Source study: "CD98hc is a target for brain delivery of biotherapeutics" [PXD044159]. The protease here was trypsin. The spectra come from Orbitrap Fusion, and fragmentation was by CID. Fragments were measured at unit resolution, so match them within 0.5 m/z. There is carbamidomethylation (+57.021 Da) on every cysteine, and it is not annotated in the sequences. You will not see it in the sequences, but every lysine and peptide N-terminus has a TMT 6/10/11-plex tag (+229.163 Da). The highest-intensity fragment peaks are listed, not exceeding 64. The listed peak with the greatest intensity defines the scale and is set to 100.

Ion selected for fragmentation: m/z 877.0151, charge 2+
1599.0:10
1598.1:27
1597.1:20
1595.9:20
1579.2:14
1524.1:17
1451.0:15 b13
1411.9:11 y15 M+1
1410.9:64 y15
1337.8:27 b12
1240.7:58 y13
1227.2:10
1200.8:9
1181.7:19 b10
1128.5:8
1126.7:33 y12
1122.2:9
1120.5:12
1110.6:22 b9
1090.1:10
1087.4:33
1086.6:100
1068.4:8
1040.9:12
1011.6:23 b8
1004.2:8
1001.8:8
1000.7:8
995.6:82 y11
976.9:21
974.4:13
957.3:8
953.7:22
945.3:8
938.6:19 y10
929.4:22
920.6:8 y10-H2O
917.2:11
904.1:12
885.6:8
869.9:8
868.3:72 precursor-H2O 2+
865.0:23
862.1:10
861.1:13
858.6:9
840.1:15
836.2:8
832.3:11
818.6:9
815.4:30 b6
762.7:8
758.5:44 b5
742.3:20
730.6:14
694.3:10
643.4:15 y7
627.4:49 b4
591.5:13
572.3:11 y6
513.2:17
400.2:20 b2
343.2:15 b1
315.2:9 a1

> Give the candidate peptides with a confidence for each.
IGLNMGPVVAGVIGAR (0.90)

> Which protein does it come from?
Adenylate cyclase type 6 (ADCY6, O43306), residues 1085 to 1100.